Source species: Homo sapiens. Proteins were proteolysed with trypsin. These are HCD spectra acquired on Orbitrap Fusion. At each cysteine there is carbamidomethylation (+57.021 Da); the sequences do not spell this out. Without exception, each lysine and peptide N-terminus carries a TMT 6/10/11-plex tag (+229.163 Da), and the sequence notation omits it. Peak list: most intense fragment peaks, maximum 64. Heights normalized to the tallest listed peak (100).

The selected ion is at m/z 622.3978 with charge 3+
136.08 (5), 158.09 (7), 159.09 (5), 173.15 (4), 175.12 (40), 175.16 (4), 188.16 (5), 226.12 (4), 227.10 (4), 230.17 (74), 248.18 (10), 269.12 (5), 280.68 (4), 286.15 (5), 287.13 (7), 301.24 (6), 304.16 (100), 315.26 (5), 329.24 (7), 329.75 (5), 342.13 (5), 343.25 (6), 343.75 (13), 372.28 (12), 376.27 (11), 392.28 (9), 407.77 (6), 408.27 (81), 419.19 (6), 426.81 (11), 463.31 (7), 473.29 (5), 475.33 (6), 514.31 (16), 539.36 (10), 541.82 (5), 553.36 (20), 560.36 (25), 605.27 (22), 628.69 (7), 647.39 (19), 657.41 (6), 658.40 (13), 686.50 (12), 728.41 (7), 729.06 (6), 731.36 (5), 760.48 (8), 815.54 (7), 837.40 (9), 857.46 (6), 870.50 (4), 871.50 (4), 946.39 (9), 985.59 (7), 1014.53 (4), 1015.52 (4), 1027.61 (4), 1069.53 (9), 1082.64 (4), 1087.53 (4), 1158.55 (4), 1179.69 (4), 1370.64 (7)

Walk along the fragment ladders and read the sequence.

In neutral form, the 3+ precursor at m/z 622.3978 has a mass of 1864.172 Da.

y ladder as read from the C-terminus, with water plus a proton (19.018) as the base:
y1 376.27: +357.25 = K(+229.16)
y2 463.31: +87.04 = S
y3 560.36: +97.05 = P
y4 647.39: +87.03 = S
y5 760.48: +113.09 = L/I
y7 985.59: +225.11 = a gap consistent with P + Q
y8 1082.64: +97.05 = P
y9 1179.69: +97.05 = P
The last y ion falls 685.49 short of MH+, which corresponds to a gap consistent with K(+229.16) + V, after taking off the terminal +229.16

We read the b series from the N-terminus, starting from a proton (1.007):
b1 329.24: +328.23 = V with the terminal +229.16
b2 686.50: +357.26 = K(+229.16)

Sequence with mass gaps: VKPP<gap 225.11>LSPSK. Read L as L or I.

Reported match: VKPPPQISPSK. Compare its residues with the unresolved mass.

- PQ: calculated 225.111, observed 225.11
Peptide mass: 1864.175 Da (calculated).

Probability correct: 0.99
Explained peaks: 230.17 is whole tag, 280.68 is y3^2, 301.24 is a1, 329.24 is b1, 343.75 is b2^2, 376.27 is y1, 392.28 is b3^2, 463.31 is y2, 541.82 is y8^2, 553.36 is b6^2, 560.36 is y3, 647.39 is y4, 686.50 is b2, 760.48 is y5, 871.50 is y6-17, 985.59 is y7, 1082.64 is y8, 1179.69 is y9